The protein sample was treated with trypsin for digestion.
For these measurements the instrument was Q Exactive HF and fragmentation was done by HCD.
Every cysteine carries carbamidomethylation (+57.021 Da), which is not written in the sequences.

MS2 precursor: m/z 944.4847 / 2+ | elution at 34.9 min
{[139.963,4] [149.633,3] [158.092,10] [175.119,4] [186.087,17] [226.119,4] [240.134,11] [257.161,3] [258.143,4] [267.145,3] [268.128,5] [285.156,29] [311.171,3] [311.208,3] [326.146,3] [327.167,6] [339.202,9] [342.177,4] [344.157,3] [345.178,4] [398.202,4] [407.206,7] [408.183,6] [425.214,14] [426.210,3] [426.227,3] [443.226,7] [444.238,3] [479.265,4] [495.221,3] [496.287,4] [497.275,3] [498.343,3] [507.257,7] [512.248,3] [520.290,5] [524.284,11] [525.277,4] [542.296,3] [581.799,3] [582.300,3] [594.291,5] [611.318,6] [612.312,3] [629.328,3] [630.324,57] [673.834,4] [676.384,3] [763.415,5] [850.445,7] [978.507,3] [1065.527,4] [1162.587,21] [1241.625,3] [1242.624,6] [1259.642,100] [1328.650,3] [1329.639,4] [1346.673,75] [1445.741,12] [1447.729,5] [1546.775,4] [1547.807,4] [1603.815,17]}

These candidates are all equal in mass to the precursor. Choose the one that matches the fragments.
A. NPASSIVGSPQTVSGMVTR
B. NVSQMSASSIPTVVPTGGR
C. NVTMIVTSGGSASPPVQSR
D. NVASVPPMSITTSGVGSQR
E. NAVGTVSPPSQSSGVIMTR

NAVGTVSPPSQSSGVIMTR, choice E. b and y ions that find a matching peak: 5 for A, 1 for B, 1 for C, 4 for D and 23 for E.

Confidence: 0.99
Assignments:
158.092  a2
175.119  y1
186.087  b2
240.134  VGT-H2O internal
257.161  a3
258.143  VGT internal
267.145  b3-H2O
268.128  b3-NH3
285.156  b3
342.177  b4
345.178  GTVS internal
407.206  y3
425.214  b5-H2O
443.226  b5
520.290  y4
524.284  b6-H2O
542.296  b6
581.799  y11 2+
582.300  y11 2+ isotope
611.318  b7-H2O
629.328  b7
630.324  y12 2+
673.834  y13 2+
676.384  y6
763.415  y7
850.445  y8
978.507  y9
1065.527  y10
1162.587  y11
1241.625  y12-H2O
1242.624  y12-NH3
1259.642  y12
1328.650  y13-H2O
1329.639  y13-NH3
1346.673  y13
1445.741  y14
1546.775  y15
1603.815  y16